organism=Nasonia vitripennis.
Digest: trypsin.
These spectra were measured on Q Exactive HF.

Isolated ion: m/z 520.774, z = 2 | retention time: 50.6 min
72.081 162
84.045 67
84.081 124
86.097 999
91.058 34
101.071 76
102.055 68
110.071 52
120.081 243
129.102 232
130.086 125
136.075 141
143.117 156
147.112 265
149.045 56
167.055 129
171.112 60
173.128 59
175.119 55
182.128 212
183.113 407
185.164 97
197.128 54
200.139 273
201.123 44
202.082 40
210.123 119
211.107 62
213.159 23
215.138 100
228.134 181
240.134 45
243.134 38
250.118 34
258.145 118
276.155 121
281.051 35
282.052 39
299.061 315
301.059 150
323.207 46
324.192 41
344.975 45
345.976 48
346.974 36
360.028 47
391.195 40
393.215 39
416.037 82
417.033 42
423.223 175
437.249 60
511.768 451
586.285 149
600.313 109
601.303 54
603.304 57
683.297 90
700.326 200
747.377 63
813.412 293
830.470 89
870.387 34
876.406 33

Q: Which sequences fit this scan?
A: QVLNYFEK (99%)

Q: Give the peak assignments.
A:
m/z 72.081: immonium V
m/z 84.045: immonium E-H2O
m/z 84.081: immonium K-NH3
m/z 86.097: immonium L/I
m/z 101.071: a_1
m/z 102.055: immonium E
m/z 120.081: immonium F
m/z 129.102: y_1-H2O
m/z 130.086: y_1-NH3
m/z 136.075: immonium Y
m/z 147.112: y_1
m/z 185.164: int. VL-CO
m/z 200.139: a_2
m/z 210.123: b_2-H2O
m/z 211.107: b_2-NH3
m/z 213.159: int. VL
m/z 228.134: b_2
m/z 258.145: y_2-H2O
m/z 276.155: y_2
m/z 323.207: b_3-H2O
m/z 324.192: b_3-NH3
m/z 391.195: int. LNY
m/z 423.223: y_3
m/z 437.249: b_4-H2O
m/z 511.768: prec-H2O(2+)
m/z 586.285: y_4
m/z 600.313: b_5-H2O
m/z 601.303: b_5-NH3
m/z 683.297: y_5-NH3
m/z 700.326: y_5
m/z 747.377: b_6-H2O
m/z 813.412: y_6